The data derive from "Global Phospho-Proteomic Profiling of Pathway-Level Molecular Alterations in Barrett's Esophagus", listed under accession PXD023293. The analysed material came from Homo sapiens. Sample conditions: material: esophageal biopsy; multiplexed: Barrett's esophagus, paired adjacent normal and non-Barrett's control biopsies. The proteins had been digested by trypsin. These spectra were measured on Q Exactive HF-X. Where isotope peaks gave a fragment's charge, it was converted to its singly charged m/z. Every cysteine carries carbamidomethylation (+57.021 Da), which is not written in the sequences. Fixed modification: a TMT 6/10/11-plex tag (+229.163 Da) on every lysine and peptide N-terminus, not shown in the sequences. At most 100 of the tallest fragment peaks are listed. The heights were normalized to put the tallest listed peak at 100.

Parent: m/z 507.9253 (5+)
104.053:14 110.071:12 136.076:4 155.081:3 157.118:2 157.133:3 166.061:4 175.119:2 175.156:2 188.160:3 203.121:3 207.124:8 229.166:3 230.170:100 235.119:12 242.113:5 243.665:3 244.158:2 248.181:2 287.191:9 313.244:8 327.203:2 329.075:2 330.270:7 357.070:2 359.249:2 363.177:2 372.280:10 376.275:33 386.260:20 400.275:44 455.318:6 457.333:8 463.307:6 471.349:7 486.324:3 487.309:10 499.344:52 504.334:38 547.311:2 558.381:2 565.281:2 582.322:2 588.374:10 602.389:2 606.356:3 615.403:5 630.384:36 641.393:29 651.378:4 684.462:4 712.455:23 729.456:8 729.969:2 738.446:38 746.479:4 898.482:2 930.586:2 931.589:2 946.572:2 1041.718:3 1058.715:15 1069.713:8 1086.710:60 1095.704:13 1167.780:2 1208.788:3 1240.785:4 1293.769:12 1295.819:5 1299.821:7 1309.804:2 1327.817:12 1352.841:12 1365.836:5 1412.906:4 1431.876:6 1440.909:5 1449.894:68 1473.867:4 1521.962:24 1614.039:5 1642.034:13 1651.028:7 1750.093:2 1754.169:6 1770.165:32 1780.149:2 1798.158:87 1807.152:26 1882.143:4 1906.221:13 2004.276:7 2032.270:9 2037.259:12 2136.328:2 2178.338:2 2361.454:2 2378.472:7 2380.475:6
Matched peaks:
y1 +K 376.275
y2 +Q 504.334
y3 +H 641.393
y4 +P 738.446
y5 +K 1095.704
y6 +I 1208.788
y7 +S 1295.819
y8 +G 1352.841
y9 +P 1449.894
y10 +K 1807.152
y11 +V 1906.221
y12 +M 2037.259
y13 +V 2136.328
b1 +G 287.191
b2 +L 400.275
b3 +V 499.344
b4 +M 630.384
b5 +V 729.456
b6 +K 1086.710
b8 +PG 1240.785
b9 +S 1327.817
b10 +I 1440.909
b11 +K 1798.158
b13 +PH 2032.270
y1-17 359.249
y2-18 486.324
y2-17 487.309
y2-17^2 244.158
y9-18 1431.876
b9-18 1309.804
b11-18 1780.149
a2 372.280
a3 471.349
a4 602.389
a6 1058.715
a9 1299.821
a10 1412.906
a11 1770.165
a13 2004.276
internal-PG 155.081
internal-PH-28 207.124
internal-PH 235.119
internal-PGS 242.113
internal-PHQ 363.177
internal-KP 455.318
internal-VK 457.333
internal-SIK 558.381
internal-MVK 588.374
internal-GSIK 615.403
internal-PGSIK 712.455
imm M 104.053
imm H 110.071
intact tag 230.170
Best match: GLVMVKPGSIKPHQK
Match probability: 0.99
Competing matches: none
Theoretical neutral mass: 2534.5906 Da | Precursor error: -0.2 ppm | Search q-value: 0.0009 | Order taken from the database: none